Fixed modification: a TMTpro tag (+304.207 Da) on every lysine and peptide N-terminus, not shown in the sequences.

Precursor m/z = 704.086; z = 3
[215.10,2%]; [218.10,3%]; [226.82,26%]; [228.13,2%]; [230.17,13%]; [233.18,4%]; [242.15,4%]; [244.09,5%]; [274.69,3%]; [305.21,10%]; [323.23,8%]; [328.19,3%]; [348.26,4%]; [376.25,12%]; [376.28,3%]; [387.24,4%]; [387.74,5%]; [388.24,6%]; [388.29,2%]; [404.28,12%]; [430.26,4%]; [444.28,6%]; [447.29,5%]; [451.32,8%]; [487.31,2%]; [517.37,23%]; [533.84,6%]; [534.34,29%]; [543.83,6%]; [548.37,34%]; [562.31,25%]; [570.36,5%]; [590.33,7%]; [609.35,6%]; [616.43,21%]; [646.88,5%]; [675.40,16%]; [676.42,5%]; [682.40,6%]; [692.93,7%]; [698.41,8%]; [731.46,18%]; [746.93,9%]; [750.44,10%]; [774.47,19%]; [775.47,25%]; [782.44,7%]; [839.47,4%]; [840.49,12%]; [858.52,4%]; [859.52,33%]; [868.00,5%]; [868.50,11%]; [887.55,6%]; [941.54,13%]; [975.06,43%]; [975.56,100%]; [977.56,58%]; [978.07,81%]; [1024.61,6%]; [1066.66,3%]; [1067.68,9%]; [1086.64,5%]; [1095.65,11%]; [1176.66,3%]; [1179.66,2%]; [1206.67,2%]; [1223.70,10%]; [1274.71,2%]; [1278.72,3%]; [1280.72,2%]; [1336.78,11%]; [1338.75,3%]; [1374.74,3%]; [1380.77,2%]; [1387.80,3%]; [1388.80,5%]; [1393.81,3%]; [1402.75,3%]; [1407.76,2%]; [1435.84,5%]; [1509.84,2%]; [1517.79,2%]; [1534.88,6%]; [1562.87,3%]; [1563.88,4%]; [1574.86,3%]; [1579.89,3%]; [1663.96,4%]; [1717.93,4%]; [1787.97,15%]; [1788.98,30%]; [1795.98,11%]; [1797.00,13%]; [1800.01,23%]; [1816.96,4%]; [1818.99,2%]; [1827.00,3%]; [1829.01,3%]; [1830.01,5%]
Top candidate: none found
Observed mass: 2109.236 Da

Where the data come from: The sample was digested using trypsin. The instrument was Orbitrap Fusion Lumos.